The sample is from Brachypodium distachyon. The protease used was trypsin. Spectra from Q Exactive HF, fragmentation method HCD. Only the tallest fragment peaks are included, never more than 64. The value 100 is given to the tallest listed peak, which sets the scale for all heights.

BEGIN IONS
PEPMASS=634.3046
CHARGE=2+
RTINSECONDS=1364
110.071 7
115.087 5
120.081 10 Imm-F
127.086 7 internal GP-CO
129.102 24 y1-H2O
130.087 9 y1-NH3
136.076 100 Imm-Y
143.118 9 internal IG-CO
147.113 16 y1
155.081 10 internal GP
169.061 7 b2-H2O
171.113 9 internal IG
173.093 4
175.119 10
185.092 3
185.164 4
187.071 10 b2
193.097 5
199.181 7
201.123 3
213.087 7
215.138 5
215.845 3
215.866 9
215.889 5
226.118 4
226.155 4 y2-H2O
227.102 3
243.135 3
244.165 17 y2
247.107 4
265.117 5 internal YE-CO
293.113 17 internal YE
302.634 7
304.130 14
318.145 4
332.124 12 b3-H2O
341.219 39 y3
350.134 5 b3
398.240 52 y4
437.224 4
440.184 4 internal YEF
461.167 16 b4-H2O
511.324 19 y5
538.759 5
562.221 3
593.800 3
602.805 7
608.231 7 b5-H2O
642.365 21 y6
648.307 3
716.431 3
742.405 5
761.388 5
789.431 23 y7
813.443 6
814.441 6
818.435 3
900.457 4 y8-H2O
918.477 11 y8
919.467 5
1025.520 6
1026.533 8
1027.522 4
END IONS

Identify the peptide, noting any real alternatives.
- EGYEFMIGPPK, probability 0.99

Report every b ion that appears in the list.
b2 and b3.